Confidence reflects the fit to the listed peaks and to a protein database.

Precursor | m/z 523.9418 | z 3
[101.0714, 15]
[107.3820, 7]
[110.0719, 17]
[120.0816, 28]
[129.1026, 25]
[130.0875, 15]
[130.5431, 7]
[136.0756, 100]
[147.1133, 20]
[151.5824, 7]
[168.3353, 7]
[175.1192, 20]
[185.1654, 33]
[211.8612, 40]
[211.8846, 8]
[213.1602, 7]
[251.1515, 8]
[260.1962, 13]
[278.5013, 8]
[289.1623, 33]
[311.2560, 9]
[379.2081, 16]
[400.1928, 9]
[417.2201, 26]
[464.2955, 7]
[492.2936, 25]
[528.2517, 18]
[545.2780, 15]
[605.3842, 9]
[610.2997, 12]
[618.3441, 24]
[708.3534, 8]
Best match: IQHLIQEYQQGGR (99%)
Modifications: none
Elemental formula: C68H108N22O21
Theoretical neutral mass: 1568.8059 Da
Error: -1.5 ppm
Backbone bonds with an ion: 8 of 12
Protein match: Threonylcarbamoyl-AMP synthase (ywlC, P39153)
Protein positions: 256-268
Stretches of unproven order: I1-H3, Q6-E7
Interpreted peaks:
101.0714	immonium Q
110.0719	immonium H
136.0756	immonium Y
175.1192	y1
251.1515	HL internal
289.1623	y3
379.2081	b3
400.1928	y4-NH3
417.2201	y4
464.2955	a4
492.2936	b4
528.2517	y5-NH3
545.2780	y5
605.3842	b5
708.3534	y6

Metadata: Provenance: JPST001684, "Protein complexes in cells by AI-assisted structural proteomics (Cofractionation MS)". Derived from Bacillus subtilis subsp. subtilis str. 168. Sample conditions: strain: 168. Protease: trypsin. These spectra were measured on Q Exactive.